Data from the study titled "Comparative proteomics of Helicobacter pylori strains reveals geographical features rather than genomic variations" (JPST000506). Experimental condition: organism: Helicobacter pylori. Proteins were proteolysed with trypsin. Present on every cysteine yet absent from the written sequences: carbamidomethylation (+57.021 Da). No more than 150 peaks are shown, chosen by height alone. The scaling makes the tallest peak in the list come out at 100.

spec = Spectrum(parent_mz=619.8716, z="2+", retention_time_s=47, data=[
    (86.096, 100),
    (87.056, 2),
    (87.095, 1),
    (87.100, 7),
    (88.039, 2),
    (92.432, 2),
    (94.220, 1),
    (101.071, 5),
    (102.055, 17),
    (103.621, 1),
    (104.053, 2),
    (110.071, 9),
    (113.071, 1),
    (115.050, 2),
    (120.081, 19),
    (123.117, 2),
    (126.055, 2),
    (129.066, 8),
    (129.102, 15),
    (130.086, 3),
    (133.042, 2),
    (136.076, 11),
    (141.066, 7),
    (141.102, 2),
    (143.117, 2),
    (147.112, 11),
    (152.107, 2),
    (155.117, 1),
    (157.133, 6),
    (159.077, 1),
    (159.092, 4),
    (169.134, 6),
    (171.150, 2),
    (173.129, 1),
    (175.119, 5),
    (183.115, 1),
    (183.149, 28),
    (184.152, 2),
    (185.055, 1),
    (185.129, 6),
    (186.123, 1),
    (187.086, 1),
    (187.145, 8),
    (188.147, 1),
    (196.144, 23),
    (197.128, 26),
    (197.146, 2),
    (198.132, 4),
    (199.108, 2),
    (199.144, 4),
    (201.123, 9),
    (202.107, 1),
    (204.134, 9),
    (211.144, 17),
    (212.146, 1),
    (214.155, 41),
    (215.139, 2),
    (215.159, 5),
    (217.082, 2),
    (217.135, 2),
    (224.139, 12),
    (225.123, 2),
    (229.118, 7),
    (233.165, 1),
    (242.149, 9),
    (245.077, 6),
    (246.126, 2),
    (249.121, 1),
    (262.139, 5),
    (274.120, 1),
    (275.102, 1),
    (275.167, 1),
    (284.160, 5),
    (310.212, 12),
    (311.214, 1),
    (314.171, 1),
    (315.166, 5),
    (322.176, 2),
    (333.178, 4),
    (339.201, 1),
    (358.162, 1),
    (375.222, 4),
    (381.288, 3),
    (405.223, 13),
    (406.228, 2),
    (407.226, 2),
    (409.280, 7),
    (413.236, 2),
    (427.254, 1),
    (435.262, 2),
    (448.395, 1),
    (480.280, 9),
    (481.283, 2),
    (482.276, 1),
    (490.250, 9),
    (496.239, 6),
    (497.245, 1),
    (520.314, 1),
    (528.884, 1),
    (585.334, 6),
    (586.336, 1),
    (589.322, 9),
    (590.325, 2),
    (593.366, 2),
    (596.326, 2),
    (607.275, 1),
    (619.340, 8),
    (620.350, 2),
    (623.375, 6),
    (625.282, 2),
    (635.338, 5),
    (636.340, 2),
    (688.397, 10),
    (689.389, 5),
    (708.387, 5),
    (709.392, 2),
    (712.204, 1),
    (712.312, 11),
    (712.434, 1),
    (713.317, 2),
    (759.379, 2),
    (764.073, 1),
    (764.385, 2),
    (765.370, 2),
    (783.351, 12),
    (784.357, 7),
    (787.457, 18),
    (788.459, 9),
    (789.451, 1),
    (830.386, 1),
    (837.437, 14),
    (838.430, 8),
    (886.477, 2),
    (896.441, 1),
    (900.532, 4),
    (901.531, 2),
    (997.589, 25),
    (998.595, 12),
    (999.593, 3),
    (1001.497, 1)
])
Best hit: QLPIVVVDLDK
Match probability: 99%
PTMs: none; Chemical formula: C57H99N13O17; Calculated monoisotopic mass: 1237.7282 Da; Share of listed intensity explained: 42%; Backbone bonds with an ion: 8 of 10; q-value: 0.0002; Observed mass: 1237.729 Da; Residues whose order the peaks leave open: Q1-L2
Fragment assignments: imm. L/I = 86.096; imm. L/I M+1 = 87.100; imm. D = 88.039; a1 = 101.071; y1-H2O = 129.102; y1-NH3 = 130.086; y1 = 147.112; a2 = 214.155; a2 M+1 = 215.159; b2-H2O = 224.139; b2-NH3 = 225.123; b2 = 242.149; y2 = 262.139; internal-PIV = 310.212; internal-PIV M+1 = 311.214; internal-VVD = 314.171; b3-NH3 = 322.176; b3 = 339.201; y3 = 375.222; internal-PIVV = 409.280; internal-VVVD = 413.236; internal-VVDL = 427.254; b4-NH3 = 435.262; y4 = 490.250; y5 = 589.322; y5 M+1 = 590.325; internal-PIVVVD = 623.375; y7 = 787.457; y7 M+1 = 788.459; y7 M+2 = 789.451; y8 = 900.532; y8 M+1 = 901.531; y9 = 997.589; y9 M+1 = 998.595; y9 M+2 = 999.593